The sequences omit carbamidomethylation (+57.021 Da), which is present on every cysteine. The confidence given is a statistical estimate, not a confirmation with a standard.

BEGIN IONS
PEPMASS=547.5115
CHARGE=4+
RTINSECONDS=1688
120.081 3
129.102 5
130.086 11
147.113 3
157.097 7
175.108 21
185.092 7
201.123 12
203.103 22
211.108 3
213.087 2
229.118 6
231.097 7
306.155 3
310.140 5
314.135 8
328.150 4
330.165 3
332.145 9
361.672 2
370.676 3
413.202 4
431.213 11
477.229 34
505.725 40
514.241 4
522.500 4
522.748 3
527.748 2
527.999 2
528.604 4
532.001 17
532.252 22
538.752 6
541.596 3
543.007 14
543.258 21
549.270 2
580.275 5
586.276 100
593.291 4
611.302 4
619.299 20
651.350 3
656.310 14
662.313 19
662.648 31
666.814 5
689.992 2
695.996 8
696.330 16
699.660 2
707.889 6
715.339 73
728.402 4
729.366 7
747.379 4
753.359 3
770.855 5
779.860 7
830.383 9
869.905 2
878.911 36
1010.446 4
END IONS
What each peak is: y1 +K (147.113) | y6 (753.359) | y8 +PC (1010.446) | y8^2 (505.725) | y11^2 +GKH (666.814) | y12^2 +P (715.339) | y12^3 (477.229) | y13^2 +E (779.860) | y14^2 +T (830.383) | y15^2 +P (878.911) | y15^3 (586.276) | y16^3 +V (619.299) | y17^3 +E (662.313) | y18^3 +T (695.996) | b2 +TT (203.103) | b3 +E (332.145) | b4 +V (431.213) | y1-H2O (129.102) | y1-NH3 (130.086) | y13-H2O^2 (770.855) | y15-H2O^2 (869.905) | b2-H2O (185.092) | b3-H2O (314.135) | b4-H2O (413.202) | b6-H2O (611.302) | a2 (175.108) | p-H2O^4 (543.007) | p-NH3^4 (543.258) | int EV-CO (201.123) | int EV-H2O (211.108) | int TE-H2O (213.087) | int EV (229.118) | int TE (231.097) | int PTE-H2O (310.140) | int PTE (328.150) | int TEV (330.165) | immonium F (120.081) | y17^3 13C (662.648) | y18^3 13C (696.330)
Likeliest peptide: TTEVPTEPGKHPCGEFCLK (almost certain, 98%)
Elemental formula: C94H147N25O31S2
Calculated monoisotopic mass: 2186.0136 Da
Share of listed intensity explained: 81%
Cleavages seen: 11 of 18

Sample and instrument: These are HCD spectra. Sample: chemically synthesised peptides.